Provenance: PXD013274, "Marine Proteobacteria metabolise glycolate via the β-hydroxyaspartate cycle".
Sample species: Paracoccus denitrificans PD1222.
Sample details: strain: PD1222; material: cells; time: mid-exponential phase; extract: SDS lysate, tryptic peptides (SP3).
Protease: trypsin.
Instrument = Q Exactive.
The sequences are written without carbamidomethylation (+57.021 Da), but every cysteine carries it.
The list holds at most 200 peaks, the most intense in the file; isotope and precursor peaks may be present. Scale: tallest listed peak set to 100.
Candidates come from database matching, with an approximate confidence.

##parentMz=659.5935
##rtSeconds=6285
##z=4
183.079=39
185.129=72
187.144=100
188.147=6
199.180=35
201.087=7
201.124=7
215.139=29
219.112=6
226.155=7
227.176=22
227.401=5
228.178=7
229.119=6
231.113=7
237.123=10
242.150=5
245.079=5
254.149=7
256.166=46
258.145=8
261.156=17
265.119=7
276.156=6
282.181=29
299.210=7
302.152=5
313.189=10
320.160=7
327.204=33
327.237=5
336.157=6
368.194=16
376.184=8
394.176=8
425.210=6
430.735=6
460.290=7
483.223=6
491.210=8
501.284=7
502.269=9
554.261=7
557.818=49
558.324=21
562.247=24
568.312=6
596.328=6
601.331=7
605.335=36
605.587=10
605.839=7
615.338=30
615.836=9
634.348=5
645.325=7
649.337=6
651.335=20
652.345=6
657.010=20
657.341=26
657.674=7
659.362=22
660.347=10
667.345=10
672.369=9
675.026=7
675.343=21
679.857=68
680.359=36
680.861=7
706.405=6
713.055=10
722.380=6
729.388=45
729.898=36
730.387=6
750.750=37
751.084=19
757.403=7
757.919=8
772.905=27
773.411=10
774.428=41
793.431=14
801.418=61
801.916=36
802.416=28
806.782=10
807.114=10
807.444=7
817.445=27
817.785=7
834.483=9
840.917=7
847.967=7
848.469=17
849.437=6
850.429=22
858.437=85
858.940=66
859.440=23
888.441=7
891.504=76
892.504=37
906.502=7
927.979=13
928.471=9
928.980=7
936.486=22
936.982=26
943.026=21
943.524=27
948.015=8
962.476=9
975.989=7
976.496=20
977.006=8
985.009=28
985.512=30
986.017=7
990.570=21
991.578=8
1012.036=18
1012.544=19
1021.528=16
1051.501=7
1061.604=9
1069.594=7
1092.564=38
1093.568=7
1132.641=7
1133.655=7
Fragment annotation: y6 at 774.428; y9^2 at 501.284; y10^2 at 557.818; y11^2 at 615.338; y12^2 at 679.857; y13^2 at 729.388; y14^2 at 772.905; y15^2 at 801.418; y16^2 at 858.437; y18^2 at 936.486; y19^2 at 985.009; y19^3 at 657.010; b2 at 185.129; b6 at 667.345; y6-NH3 at 757.403; y16-H2O^2 at 849.437; y18-NH3^2 at 927.979; y19-NH3^2 at 976.496; b6-H2O at 649.337; int(IAG) at 242.150; int(PGV) at 254.149; int(AFT-H2O) at 302.152; int(AFT) at 320.160; int(TYA) at 336.157; int(PGVN) at 368.194; int(AFTY) at 483.223; y10^2+i at 558.324; y11^2+i at 615.836; y19^3+i at 657.341; y19^3+2i at 657.674; y12^2+i at 680.359; y12^2+2i at 680.861; y14^2+i at 773.411; y15^2+i at 801.916; y15^2+2i at 802.416; y16^2+i at 858.940; y16^2+2i at 859.440; y18^2+i at 936.982; y19^2+i at 985.512; y19^2+2i at 986.017
Best match: IAFTYAPGVNGSVEDIAGVLSENRR [very high]
Modified residues: none | Mass error: +1.8 ppm | Backbone bonds with an ion: 12 of 24 | Protein: Phosphoribosylformylglycinamidine synthase subunit PurQ (purQ, A1B6A2) | Location: 163-187 | Observed mass: 2634.345 Da